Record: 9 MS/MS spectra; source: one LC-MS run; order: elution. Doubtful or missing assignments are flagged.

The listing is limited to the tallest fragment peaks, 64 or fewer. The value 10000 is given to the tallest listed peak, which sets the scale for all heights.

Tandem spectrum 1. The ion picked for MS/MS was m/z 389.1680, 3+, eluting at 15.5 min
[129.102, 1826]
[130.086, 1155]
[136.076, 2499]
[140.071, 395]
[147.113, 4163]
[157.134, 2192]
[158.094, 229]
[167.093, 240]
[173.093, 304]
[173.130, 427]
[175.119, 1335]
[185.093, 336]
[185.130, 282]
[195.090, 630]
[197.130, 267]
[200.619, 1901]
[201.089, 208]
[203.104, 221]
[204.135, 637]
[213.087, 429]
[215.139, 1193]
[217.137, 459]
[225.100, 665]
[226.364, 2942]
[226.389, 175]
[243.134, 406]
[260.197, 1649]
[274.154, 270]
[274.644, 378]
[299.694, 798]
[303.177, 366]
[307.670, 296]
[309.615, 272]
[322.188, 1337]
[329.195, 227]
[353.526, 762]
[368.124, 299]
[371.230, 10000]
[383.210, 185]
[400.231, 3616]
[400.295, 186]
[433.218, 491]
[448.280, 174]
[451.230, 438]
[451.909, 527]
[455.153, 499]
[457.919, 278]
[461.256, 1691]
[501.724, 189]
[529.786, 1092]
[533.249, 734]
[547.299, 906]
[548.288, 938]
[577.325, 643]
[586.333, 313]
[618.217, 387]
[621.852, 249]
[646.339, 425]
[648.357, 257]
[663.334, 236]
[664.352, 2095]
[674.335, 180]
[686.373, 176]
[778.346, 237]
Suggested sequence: YSHDDPEFR
Reliability: 0.90
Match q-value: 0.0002
Ion assignments:
| m/z | ion |
|---|---|
| 175.119 | y(1) +R |
| 322.188 | y(2) +F |
| 451.230 | y(3) +E |
| 548.288 | y(4) +P |
| 274.644 | y(4)++ |
| 778.346 | y(6) +DD |
| 501.724 | y(8)++ +SH |
| 618.217 | b(5) |
| 309.615 | b(5)++ |
| 158.094 | y(1)-NH3 |
| 433.218 | y(3)-H2O |
| 136.076 | immonium Y |

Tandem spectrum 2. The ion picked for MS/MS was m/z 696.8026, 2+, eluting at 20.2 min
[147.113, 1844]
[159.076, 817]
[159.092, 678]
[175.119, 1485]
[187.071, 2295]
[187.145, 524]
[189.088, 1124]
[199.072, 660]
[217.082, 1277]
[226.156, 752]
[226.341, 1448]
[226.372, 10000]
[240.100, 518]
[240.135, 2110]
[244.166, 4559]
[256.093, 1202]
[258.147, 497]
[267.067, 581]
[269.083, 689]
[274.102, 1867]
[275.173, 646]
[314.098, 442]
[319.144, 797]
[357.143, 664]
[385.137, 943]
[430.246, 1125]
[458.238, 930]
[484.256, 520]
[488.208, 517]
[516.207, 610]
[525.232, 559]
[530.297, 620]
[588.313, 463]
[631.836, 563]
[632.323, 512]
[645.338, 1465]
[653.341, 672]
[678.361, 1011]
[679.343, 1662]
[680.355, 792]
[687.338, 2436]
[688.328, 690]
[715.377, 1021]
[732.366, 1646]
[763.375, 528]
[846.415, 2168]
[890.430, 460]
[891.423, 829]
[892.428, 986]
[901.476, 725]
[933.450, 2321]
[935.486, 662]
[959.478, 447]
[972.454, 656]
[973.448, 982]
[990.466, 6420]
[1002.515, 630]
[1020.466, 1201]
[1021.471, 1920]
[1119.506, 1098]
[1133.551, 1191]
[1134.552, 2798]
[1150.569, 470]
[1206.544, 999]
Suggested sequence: ADSEGSNSGGTWPK
Reliability: 0.99
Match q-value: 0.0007
Ion assignments:
| m/z | ion |
|---|---|
| 147.113 | y(1) +K |
| 244.166 | y(2) +P |
| 430.246 | y(3) +W |
| 588.313 | y(5) +GT |
| 645.338 | y(6) +G |
| 732.366 | y(7) +S |
| 846.415 | y(8) +N |
| 933.450 | y(9) +S |
| 990.466 | y(10) +G |
| 1119.506 | y(11) +E |
| 1206.544 | y(12) +S |
| 187.071 | b(2) +AD |
| 274.102 | b(3) +S |
| 226.156 | y(2)-H2O |
| 972.454 | y(10)-H2O |
| 973.448 | y(10)-NH3 |
| 256.093 | b(3)-H2O |
| 385.137 | b(4)-H2O |
| 159.076 | a(2) |
| 189.088 | int SE-CO |
| 199.072 | int SE-H2O |
| 217.082 | int SE |
| 159.092 | immonium W |

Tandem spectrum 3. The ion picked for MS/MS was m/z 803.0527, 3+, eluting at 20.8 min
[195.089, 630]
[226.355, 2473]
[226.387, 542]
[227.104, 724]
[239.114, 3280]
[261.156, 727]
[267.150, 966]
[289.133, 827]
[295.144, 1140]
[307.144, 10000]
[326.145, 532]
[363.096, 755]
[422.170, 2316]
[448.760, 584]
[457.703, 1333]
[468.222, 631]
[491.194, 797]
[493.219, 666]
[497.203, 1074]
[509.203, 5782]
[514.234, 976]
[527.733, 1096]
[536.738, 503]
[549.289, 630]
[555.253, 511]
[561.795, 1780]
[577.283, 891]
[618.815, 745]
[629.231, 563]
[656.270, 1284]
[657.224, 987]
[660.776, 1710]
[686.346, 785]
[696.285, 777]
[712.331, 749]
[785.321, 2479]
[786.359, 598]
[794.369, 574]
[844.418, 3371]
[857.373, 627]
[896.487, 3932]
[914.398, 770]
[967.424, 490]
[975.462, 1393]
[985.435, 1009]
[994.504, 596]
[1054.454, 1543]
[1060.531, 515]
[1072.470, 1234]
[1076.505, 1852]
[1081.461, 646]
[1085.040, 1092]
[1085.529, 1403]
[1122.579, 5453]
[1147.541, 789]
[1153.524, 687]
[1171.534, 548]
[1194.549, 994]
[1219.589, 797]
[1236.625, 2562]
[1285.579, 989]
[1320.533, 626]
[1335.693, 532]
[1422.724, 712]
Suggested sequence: THSAASSSQGASVNPEPLHSSLDK
Reliability: 0.99
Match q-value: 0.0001
Ion assignments:
| m/z | ion |
|---|---|
| 549.289 | y(5) |
| 686.346 | y(6) +H |
| 896.487 | y(8) +PL |
| 1122.579 | y(10) +PE |
| 561.795 | y(10)++ |
| 1236.625 | y(11) +N |
| 618.815 | y(11)++ |
| 1335.693 | y(12) +V |
| 1422.724 | y(13) +S |
| 239.114 | b(2) +TH |
| 326.145 | b(3) +S |
| 468.222 | b(5) +AA |
| 555.253 | b(6) +S |
| 857.373 | b(9) +SSQ |
| 914.398 | b(10) +G |
| 457.703 | b(10)++ |
| 985.435 | b(11) +A |
| 493.219 | b(11)++ |
| 1072.470 | b(12) +S |
| 536.738 | b(12)++ |
| 1171.534 | b(13) +V |
| 1285.579 | b(14) +N |
| 1219.589 | y(11)-NH3 |
| 1076.505 | y(22)-NH3++ |
| 967.424 | b(11)-H2O |
| 1054.454 | b(12)-H2O |
| 527.733 | b(12)-H2O++ |
| 1153.524 | b(13)-H2O |
| 227.104 | int PE |

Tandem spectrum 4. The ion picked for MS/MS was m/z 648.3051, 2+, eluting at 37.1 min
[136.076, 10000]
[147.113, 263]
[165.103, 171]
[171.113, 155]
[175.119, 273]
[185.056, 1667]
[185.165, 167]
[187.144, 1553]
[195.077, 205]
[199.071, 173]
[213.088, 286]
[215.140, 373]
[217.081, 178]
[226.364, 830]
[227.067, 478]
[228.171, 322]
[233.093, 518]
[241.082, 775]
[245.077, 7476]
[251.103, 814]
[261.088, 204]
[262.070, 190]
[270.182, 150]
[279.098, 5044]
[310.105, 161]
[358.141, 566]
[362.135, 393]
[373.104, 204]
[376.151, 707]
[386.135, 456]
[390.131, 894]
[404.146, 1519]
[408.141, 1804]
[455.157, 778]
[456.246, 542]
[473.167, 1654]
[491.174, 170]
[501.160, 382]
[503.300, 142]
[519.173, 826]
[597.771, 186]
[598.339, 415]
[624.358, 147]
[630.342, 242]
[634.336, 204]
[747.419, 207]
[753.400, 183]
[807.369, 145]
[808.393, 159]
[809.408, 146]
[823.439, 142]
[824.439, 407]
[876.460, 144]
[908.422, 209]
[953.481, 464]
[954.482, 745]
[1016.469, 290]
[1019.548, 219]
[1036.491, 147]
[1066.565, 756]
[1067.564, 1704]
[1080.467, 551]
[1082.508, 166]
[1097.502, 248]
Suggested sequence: TPSEEDFETIK
Reliability: 0.65
Close rivals: TLGDTGFM(ox)PPDK at M+1 [0.05]
The fragments do not clearly separate these candidates.
Ion assignments under the best match:
| m/z | ion |
|---|---|
| 147.113 | y(1) +K |
| 1097.502 | y(9) |
| 597.771 | y(10)++ +P |
| 1080.467 | y(9)-NH3 |
| 171.113 | a(2) |

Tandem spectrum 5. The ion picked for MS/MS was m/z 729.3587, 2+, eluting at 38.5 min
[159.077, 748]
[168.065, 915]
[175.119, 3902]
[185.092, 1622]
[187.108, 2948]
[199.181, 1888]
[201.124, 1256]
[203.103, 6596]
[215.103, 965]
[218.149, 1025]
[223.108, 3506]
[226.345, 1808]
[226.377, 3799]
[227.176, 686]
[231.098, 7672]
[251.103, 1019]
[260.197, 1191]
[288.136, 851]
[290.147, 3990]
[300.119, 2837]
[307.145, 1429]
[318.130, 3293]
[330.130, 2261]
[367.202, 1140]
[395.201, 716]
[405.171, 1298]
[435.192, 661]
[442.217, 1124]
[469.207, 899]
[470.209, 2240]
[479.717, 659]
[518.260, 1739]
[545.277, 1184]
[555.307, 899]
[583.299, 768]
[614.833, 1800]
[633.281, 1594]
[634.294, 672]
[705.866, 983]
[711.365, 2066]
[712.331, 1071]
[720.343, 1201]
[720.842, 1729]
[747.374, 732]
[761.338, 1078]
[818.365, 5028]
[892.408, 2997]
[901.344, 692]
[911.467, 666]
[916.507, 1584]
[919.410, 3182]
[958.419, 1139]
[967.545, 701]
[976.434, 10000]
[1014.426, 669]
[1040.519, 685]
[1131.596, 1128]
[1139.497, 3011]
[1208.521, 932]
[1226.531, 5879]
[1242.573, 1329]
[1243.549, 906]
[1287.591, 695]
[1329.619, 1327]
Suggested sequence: KSAMETVLQYC(cam)K
Reliability: 0.90
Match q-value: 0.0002
Ion assignments:
| m/z | ion |
|---|---|
| 307.145 | y(2) +C(cam)K |
| 470.209 | y(3) +Y |
| 911.467 | y(7) |
| 1040.519 | y(8) +E |
| 1329.619 | y(11) +SAM |
| 747.374 | b(7) |
| 720.842 | p-NH3++ |

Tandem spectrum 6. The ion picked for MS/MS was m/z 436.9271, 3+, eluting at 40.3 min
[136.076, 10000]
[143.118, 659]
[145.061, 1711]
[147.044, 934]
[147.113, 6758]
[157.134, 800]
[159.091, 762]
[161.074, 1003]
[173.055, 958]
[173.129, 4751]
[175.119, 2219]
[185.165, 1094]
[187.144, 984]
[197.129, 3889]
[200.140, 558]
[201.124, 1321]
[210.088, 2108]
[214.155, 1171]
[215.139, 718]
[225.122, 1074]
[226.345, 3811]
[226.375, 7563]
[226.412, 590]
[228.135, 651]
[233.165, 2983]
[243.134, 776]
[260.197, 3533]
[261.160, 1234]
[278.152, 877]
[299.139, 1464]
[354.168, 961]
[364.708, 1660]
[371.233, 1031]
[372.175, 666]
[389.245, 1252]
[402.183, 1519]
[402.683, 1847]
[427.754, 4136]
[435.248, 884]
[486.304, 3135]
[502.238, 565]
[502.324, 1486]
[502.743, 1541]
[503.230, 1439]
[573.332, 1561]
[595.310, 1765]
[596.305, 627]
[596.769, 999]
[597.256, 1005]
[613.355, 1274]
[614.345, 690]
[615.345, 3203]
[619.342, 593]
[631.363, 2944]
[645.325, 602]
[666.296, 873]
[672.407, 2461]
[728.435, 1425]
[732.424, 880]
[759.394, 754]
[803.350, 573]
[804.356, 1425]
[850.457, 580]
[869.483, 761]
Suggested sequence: VLNLHLLNSGTK
Reliability: 0.90
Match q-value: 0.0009
Ion assignments:
| m/z | ion |
|---|---|
| 147.113 | y(1) +K |
| 619.342 | y(6) |
| 732.424 | y(7) +L |
| 869.483 | y(8) +H |
| 435.248 | y(8)++ |
| 185.165 | a(2) |

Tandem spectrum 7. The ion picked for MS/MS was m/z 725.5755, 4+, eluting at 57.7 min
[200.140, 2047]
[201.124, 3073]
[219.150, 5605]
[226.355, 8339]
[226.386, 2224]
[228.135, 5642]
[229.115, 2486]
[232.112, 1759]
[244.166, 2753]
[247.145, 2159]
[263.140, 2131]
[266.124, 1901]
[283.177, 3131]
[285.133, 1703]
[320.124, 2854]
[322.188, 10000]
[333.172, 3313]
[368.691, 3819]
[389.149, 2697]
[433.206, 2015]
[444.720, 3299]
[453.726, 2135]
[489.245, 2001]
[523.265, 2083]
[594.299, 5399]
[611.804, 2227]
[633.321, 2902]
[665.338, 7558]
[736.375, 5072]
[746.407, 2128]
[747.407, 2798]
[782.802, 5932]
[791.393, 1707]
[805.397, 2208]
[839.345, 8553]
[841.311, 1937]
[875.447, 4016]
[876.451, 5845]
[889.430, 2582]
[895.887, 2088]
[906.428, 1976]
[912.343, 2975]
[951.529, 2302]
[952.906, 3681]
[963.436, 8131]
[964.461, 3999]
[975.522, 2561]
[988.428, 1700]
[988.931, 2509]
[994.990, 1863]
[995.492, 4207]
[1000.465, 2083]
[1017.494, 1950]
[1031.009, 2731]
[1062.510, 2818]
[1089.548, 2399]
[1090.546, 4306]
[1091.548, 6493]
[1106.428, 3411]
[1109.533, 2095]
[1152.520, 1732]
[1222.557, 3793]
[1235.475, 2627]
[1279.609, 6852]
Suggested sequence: HQSLGAAASTANLLDDVEGHAC(cam)DEDFR
Reliability: 0.99
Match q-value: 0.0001
Ion assignments:
| m/z | ion |
|---|---|
| 322.188 | y(2) +FR |
| 841.311 | y(6) |
| 912.343 | y(7) +A |
| 1106.428 | y(9) +GH |
| 1235.475 | y(10) +E |
| 782.802 | y(13)++ +DDV |
| 839.345 | y(14)++ +L |
| 895.887 | y(15)++ +L |
| 952.906 | y(16)++ +N |
| 988.428 | y(17)++ +A |
| 266.124 | b(2) +HQ |
| 523.265 | b(5) +SLG |
| 594.299 | b(6) +A |
| 665.338 | b(7) +A |
| 333.172 | b(7)++ |
| 736.375 | b(8) +A |
| 368.691 | b(8)++ |
| 995.492 | b(11) +STA |
| 1109.533 | b(12) +N |
| 805.397 | b(9)-H2O |
| 453.726 | b(10)-H2O++ |
| 489.245 | b(11)-H2O++ |
| 201.124 | int SL |
| 988.931 | y(17)++ 13C |
Probably co-isolated: VAGMDVELTVEER (2+, m/z 724.36): b(3) 228.135, y(3) 433.206, y(5) 633.321, y(6) 746.407, y(7) 875.447, y(9) 1089.548

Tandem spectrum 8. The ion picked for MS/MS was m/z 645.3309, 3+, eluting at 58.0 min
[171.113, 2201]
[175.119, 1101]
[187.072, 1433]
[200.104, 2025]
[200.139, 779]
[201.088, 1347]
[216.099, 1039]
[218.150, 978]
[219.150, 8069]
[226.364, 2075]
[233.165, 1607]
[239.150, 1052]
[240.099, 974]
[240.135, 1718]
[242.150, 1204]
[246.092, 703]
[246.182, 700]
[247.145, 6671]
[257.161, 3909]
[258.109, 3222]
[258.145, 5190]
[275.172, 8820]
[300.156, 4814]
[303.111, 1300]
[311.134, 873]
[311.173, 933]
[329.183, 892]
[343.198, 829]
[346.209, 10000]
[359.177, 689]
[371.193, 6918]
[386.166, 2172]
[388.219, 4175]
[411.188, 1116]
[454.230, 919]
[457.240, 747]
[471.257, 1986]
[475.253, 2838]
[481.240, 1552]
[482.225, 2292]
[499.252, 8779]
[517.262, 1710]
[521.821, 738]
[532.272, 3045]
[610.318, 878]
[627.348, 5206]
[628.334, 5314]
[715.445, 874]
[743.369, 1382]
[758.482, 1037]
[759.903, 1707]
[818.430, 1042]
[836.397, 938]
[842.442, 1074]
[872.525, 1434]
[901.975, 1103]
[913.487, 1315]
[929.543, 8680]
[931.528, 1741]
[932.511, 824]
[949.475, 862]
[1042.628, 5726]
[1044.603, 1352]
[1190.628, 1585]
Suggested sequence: MGNLSQLSSGEDKWLLR
Reliability: 0.90
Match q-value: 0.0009
Ion assignments:
| m/z | ion |
|---|---|
| 175.119 | y(1) +R |
| 1190.628 | y(10) |
| 759.903 | y(13)++ +SQL |
| 901.975 | y(16)++ +GNL |
| 303.111 | b(3) +MGN |
| 471.257 | y(7)-H2O++ |

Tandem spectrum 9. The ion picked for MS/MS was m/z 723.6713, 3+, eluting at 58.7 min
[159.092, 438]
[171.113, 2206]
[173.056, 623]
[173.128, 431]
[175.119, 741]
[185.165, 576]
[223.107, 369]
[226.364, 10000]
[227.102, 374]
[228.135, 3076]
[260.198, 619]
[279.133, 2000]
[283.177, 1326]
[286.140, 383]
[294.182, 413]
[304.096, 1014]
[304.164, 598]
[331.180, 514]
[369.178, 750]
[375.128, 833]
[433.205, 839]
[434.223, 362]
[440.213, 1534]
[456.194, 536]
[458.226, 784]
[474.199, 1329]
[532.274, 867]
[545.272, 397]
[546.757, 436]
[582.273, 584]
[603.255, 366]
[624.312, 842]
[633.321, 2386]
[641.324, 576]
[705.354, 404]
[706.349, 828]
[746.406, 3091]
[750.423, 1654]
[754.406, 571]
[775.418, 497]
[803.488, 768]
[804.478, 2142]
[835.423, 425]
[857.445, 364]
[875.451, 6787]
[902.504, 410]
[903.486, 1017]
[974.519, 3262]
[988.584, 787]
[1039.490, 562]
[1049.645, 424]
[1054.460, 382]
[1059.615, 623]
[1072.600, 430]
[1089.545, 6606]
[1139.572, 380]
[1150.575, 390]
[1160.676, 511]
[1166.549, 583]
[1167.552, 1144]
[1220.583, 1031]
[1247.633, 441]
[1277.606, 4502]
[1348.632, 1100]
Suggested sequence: VLQQGDISEC(cam)C(cam)EPYMVLK
Reliability: 0.90
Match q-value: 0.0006
Ion assignments:
| m/z | ion |
|---|---|
| 260.198 | y(2) +LK |
| 750.423 | y(6) |
| 1039.490 | y(8) +C(cam)E |
| 641.324 | b(6) |
| 754.406 | b(7) +I |
| 185.165 | a(2) |
Probably co-isolated: VAGMDVELTVEER (2+, m/z 724.36): b(2) 171.113, y(1) 175.119, b(3) 228.135, y(2) 304.164, y(3) 433.205, b(5) 474.199, y(4) 532.274, y(5) 633.321, y(6) 746.406, y(8) 974.519, y(9) 1089.545, y(10) 1220.583, y(11) 1277.606, y(12) 1348.632

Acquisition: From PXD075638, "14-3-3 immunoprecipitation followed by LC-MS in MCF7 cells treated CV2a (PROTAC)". Material from Homo sapiens was analysed. The protease here was trypsin. Which instrument and fragmentation? Orbitrap Exploris 480 and HCD.